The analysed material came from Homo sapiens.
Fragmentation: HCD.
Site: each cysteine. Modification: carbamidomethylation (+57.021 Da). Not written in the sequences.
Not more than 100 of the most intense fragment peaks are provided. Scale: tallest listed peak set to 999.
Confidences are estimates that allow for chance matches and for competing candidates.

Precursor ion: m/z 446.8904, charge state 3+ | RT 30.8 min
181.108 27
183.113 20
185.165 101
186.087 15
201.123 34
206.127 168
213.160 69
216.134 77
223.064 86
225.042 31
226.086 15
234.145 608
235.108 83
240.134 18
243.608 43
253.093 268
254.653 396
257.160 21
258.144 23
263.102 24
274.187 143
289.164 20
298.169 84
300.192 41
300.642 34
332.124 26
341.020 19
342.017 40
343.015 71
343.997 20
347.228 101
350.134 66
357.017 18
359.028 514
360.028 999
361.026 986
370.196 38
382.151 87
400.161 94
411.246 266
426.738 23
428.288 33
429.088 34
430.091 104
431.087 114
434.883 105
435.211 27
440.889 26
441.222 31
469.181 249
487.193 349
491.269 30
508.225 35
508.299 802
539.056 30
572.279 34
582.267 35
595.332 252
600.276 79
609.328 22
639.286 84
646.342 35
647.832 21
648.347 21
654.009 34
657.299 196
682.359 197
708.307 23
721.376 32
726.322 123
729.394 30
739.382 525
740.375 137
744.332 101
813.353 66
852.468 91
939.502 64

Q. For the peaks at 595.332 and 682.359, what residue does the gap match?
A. Observed 87.027, residue mass 87.032, matched to serine (S).

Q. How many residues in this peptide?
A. 12 residues long.

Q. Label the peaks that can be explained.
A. y2 +VR 274.187, y3 +H 411.246, y3(2+) 206.127, y4 +P 508.299, y4(2+) 254.653, y5 +S 595.332, y5(2+) 298.169, y6 +S 682.359, y7 +G 739.382, y7(2+) 370.196, y8 +L 852.468, y8(2+) 426.738, y9 +S 939.502, b2 +HD 253.093, b3 +F 400.161, b4 +S 487.193, b5 +L 600.276, b5(2+) 300.642, b6 +G 657.299, b7 +S 744.332, y2-17 257.160, y4-17 491.269, y5-18(2+) 289.164, y7-18 721.376, b3-18 382.151, b4-18 469.181, b5-18 582.267, b6-18 639.286, b7-18 726.322, b8-18 813.353, a5 572.279, prec-18(3+) 440.889, internal-SL-18 183.113, internal-SL 201.123, internal-FS 235.108, internal-SLG-18 240.134, internal-SLG 258.144, internal-DF 263.102, internal-DFS-18 332.124, internal-DFS 350.134, prec-18(3+)+i 441.222

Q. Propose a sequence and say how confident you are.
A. HDFSLGSSPHVR (prob. 99%)

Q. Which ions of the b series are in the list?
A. b2, b3, b4, b5, b6 and b7.